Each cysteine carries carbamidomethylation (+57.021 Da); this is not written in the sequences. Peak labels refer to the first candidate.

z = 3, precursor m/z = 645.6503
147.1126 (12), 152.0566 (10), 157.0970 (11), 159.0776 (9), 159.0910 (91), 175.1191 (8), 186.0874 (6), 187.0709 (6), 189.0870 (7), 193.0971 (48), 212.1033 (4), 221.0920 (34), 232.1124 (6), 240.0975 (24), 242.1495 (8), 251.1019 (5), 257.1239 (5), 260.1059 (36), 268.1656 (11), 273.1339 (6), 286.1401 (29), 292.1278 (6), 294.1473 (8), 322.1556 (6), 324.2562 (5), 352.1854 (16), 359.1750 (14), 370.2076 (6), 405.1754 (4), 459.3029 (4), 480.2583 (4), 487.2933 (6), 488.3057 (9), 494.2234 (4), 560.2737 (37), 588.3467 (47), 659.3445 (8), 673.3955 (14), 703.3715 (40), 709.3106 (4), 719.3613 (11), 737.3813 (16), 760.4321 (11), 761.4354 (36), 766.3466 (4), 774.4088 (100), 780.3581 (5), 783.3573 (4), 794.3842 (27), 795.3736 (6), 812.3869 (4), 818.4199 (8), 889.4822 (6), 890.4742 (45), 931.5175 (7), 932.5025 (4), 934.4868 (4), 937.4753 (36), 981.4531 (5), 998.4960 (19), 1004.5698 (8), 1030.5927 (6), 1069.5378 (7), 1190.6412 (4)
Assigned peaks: {"147.11": "y(1) +K", "459.30": "y(4) +RVG", "588.35": "y(5) +E", "703.37": "y(6) +N[Deamidated]", "352.19": "y(6)++", "774.41": "y(7) +A", "937.48": "y(8) +Y", "560.27": "y(14)+++", "257.12": "b(2) +QQ", "370.21": "b(3) +L", "812.39": "b(7)", "240.10": "b(2)-NH3", "480.26": "b(4)-H2O", "794.38": "b(7)-H2O", "157.10": "internal VG", "159.08": "internal AN[Deamidated]-CO", "186.09": "internal AN", "187.07": "internal AN[Deamidated]", "242.15": "internal QL", "159.09": "immonium W"}
Peptide: QQLQEANWYAN[Deamidated]ERVGK
Match confidence: secure, 98%
Modified residues: deamidation on N11
Monoisotopic mass: 1933.9282 Da
Precursor error: +0.4 ppm
Share of listed intensity explained: 49%
Cleavages seen: 9 of 15
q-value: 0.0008
Species: Caenorhabditis elegans
Order not shown by the fragments: Q4-N7, R13-G15

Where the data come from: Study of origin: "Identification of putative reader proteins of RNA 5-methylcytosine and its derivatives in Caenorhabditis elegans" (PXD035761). The material is from Caenorhabditis elegans. Recorded for this sample: material: whole worm lysate, RNA bait pulldown; time: gravid adult; medium: NGM plates with E. coli HB101. The digest was prepared with trypsin. Acquisition instrument: Q Exactive. Where isotope peaks gave a fragment's charge, it was converted to its singly charged m/z.